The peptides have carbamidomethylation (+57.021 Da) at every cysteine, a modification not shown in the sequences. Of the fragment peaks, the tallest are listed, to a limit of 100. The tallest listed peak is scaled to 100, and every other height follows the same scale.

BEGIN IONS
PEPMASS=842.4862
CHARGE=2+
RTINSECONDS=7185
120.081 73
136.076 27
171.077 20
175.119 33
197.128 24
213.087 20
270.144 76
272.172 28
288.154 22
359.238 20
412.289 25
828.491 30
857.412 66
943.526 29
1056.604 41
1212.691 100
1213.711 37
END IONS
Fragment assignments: 175.119 = y1 | 272.172 = y2 | 828.491 = y8 | 943.526 = y9 | 1056.604 = y10 | 1212.691 = y12 | 288.154 = b3 | 171.077 = b2-H2O | 270.144 = b3-H2O
Proposed sequence: STVALGVLDALSLATPR
Probability: 0.90
Lower-ranked matches: none found
PTMs: none; Chemical formula: C74H130N20O24; Theoretical neutral mass: 1682.9567 Da; Precursor error: +0.7 ppm; Explained intensity: 57%; Bond coverage: 7 of 16; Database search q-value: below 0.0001; Neutral mass: 1682.958 Da

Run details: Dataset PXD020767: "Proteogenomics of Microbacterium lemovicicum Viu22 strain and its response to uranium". Sample organism: Microbacterium sp. LEw-1055. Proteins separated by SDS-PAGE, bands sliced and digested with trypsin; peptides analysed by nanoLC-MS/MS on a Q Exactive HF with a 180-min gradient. Sample details: strain: Viu22. The protease used was trypsin. The measurements were made on Q Exactive HF.